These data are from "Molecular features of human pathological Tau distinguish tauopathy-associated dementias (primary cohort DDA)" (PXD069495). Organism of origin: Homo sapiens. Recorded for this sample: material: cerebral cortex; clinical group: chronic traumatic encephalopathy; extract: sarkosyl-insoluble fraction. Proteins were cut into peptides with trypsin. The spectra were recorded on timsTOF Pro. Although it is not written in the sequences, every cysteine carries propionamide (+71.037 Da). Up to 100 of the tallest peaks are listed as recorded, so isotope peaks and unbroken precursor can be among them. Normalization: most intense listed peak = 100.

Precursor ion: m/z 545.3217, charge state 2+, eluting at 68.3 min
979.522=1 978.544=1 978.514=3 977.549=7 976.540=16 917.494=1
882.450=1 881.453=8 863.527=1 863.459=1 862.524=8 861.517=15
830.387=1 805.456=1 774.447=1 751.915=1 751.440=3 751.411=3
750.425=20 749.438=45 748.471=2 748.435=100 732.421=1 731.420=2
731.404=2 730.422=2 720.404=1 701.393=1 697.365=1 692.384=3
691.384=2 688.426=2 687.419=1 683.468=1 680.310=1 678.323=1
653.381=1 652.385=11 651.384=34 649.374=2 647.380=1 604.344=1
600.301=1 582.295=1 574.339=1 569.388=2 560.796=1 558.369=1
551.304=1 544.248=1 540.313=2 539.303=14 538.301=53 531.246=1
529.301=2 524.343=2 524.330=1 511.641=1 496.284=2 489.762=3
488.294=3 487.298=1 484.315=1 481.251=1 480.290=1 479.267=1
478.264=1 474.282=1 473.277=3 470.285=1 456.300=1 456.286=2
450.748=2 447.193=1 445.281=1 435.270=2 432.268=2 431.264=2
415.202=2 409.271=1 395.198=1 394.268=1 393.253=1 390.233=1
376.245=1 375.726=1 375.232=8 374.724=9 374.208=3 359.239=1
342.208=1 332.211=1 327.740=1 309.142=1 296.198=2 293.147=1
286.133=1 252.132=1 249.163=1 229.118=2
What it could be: {"LDLPIYVTR": "99%"}
Modified residues: none
Formula: C51H84N12O14
Monoisotopic mass: 1088.6230 Da
Mass error: +5.4 ppm
Share of listed intensity explained: 72%
Bonds covered: 6 of 8
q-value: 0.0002
Source protein: Coatomer subunit alpha (COPA, P53621)
Position in protein: 564-572
Protein's organism: Homo sapiens
What each peak is: 375.232 [y3], 538.301 [y4], 651.384 [y5], 748.435 [y6], 374.724 [y6 2+], 861.517 [y7], 431.264 [y7 2+], 976.540 [y8], 229.118 [b2], 342.208 [b3], 730.422 [y6-H2O], 731.404 [y6-NH3], 374.208 [int PIY], 473.277 [int PIYV], 474.282 [int PIYV isotope], 539.303 [y4 isotope], 652.385 [y5 isotope], 749.438 [y6 isotope], 862.524 [y7 isotope], 863.527 [y7 2nd isotope], 977.549 [y8 isotope], 978.544 [y8 2nd isotope]